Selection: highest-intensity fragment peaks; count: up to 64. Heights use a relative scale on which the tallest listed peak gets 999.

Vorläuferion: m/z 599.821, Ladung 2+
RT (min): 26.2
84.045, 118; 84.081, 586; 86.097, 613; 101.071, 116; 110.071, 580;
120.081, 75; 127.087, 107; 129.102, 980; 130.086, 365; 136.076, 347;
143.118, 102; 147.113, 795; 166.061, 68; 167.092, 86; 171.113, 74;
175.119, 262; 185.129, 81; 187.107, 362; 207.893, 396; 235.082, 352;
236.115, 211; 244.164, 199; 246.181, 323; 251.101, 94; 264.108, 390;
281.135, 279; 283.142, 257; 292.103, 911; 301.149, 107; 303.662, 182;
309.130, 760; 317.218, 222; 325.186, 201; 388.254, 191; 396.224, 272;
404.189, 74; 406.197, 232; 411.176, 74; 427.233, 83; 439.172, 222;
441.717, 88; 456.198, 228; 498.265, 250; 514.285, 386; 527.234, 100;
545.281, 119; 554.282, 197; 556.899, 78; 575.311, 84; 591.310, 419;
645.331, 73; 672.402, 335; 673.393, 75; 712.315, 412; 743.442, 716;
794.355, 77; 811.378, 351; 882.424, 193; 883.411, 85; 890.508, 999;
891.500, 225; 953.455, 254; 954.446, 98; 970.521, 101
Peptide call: NH[+57.0215]FAGQVAAVK
Chance of being right: 0.50
Lower-ranked matches: [+57.0215]-NHFAGQVAAVK - 0.30
Measured neutral mass: 1197.627 Da
Labelled peaks (first sequence): 84.045 -> immonium Q-NH3 | 84.081 -> immonium K-NH3 | 101.071 -> immonium Q | 110.071 -> immonium H | 120.081 -> immonium F | 129.102 -> y1-H2O | 130.086 -> y1-NH3 | 143.118 -> int VA-CO | 147.113 -> y1 | 171.113 -> int VA | 244.164 -> y5 2+ | 246.181 -> y2 | 281.135 -> a2 | 292.103 -> b2-NH3 | 309.130 -> b2 | 317.218 -> y3 | 388.254 -> y4 | 404.189 -> int FAGQ | 406.197 -> b7 2+ | 439.172 -> b3-NH3 | 441.717 -> b8 2+ | 456.198 -> b3 | 527.234 -> b4 | 591.310 -> parent-NH3 2+ | 672.402 -> y7 | 712.315 -> b6 | 743.442 -> y8 | 794.355 -> b7-NH3 | 811.378 -> b7 | 882.424 -> b8 | 890.508 -> y9 | 953.455 -> b9

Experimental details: Species of origin: Burkholderia sp. H5.7(2011). Digestion protease: trypsin. Mass spectrometer: Q Exactive.